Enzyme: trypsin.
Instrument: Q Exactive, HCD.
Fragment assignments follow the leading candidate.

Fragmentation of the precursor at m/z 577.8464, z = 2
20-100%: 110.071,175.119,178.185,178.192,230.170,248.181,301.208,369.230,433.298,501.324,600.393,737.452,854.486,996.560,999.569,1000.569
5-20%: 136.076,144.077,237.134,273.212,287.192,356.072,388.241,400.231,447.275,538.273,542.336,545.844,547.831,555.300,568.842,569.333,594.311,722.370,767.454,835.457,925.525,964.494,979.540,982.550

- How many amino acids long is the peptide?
  The peptide is 9 residues long.

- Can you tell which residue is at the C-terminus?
  R (arginine).

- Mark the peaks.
  y1 +R at 175.119; y5 at 555.300; y7 +LV at 767.454; y8 +S at 854.486; b1 +[+229.1629]-A at 301.208; b2 +S at 388.241; b3 +L at 501.324; b4 +V at 600.393; b5 +H at 737.452; b5^2 at 369.230; b7^2 +VG at 447.275; y4-H2O at 400.231; y5-NH3 at 538.273; a1 at 273.212; p-H2O^2 at 568.842; p-NH3^2 at 569.333; internal VH at 237.134; immonium H at 110.071; tag ion at 230.170

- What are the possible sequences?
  {"[+229.1629]-ASLVHVGSR": 0.99}

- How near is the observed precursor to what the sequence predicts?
  The expected m/z is 577.8458, making the error +1.0 ppm.